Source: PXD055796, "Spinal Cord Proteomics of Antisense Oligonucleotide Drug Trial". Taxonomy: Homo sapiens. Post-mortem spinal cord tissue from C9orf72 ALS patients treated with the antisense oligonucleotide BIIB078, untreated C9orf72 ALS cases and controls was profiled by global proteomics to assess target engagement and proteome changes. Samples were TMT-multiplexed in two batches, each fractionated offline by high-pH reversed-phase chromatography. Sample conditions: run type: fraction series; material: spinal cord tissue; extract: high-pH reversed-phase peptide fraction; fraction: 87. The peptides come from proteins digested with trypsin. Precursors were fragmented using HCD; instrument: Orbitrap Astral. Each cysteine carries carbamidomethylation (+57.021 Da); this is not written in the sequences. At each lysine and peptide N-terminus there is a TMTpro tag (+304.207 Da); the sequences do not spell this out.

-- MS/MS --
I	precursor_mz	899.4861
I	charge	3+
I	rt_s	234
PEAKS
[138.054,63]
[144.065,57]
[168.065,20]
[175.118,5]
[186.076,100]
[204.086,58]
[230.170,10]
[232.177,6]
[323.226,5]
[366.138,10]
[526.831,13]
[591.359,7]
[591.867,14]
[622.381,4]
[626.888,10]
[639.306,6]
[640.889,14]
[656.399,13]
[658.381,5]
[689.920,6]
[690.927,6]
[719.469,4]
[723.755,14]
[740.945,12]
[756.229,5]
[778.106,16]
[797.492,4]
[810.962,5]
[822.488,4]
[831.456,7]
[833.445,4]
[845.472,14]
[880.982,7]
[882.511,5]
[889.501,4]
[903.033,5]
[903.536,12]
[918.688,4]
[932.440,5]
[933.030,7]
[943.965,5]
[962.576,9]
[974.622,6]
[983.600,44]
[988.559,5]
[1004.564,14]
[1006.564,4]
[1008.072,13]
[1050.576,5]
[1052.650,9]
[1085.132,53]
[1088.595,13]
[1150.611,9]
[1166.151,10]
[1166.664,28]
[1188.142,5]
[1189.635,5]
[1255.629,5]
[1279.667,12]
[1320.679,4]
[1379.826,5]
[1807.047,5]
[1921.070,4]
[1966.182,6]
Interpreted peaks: 175.118 is y1+ | 1052.650 is b4+ | 526.831 is b4++ | 591.359 is b5++ | 640.889 is b6++ | 1379.826 is b7+ | 740.945 is b8++ | 797.492 is b9++ | 138.054 is HexNAc fragment oxonium | 144.065 is HexNAc fragment oxonium | 168.065 is HexNAc-2H2O oxonium | 186.076 is HexNAc-H2O oxonium | 204.086 is HexNAc oxonium | 366.138 is HexHexNAc oxonium | 723.755 is Y1+++ | 983.600 is Y0++ | 1085.132 is Y1++ | 1966.182 is Y0+
ID: VKTDEVVTLTPR and O-linked sugar of composition HexNAc2Hex2 (+730.264 Da), position not fixed by the fragments 90%
Neutral mass: 2695.436 Da